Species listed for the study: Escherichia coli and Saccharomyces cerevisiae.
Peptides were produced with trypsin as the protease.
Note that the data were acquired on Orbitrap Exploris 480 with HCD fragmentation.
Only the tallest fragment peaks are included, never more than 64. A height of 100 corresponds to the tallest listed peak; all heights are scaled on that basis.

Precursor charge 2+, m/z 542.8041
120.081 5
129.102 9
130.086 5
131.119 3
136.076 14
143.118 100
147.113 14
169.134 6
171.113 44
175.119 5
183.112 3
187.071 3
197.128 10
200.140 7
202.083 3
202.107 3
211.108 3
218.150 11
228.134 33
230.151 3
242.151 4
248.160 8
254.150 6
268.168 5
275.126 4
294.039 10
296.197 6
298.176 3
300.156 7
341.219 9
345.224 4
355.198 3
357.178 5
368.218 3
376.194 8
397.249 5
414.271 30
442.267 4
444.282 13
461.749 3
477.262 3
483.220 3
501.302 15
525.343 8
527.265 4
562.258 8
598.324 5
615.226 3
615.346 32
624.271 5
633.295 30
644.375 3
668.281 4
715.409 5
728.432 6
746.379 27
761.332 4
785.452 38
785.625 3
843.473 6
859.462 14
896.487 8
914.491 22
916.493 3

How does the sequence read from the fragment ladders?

The precursor at m/z 542.8041 with charge 2+ has a neutral mass of 1083.594 Da.

In the y series, reading runs from the C-terminus and begins at water plus a proton (19.018):
y1 147.113: +128.095 = K
y2 218.150: +71.037 = A
y4 414.271: +196.121 = possibly P + V (order not shown)
y5 501.302: +87.031 = S
y6 615.346: +114.044 = N
y7 728.432: +113.086 = L/I
y8 785.452: +57.020 = G
y9 914.491: +129.039 = E
MH+ - last y ion: 170.11 = possibly A + V, or G + L/I (order not shown)

Reading from the N-terminal end, the b series starts at a proton (1.007):
b2 171.113: +170.106 = possibly A + V, or G + L/I (order not shown)
b3 300.156: +129.043 = E
b4 357.178: +57.022 = G

So far the sequence reads {170.106}EGLNS{196.121}AK, with masses in place of the unread parts. L = Leu or Ile.

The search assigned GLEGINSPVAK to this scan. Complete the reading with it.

170.106 Da is GL, whose residues add up to 170.106.
196.121 Da is PV, whose residues add up to 196.121.
Peptide mass: 1083.592 Da (calculated).

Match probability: 99%
Assignments: [(129.102, "y1-H2O+"), (130.086, "y1-NH3+"), (143.118, "a2+"), (147.113, "y1+"), (169.134, "int(PV-CO)"), (171.113, "b2+"), (187.071, "int(EG)"), (197.128, "int(PV)"), (200.140, "y2-H2O+"), (202.083, "int(NS)"), (218.150, "y2+"), (228.134, "int(IN)"), (242.151, "y5-H2O++"), (268.168, "int(PVA)"), (300.156, "b3+"), (355.198, "int(SPVA)"), (357.178, "b4+"), (397.249, "y4-NH3+"), (414.271, "y4+"), (501.302, "y5+"), (598.324, "y6-NH3+"), (615.346, "y6+"), (728.432, "y7+"), (785.452, "y8+"), (896.487, "y9-H2O+"), (914.491, "y9+")]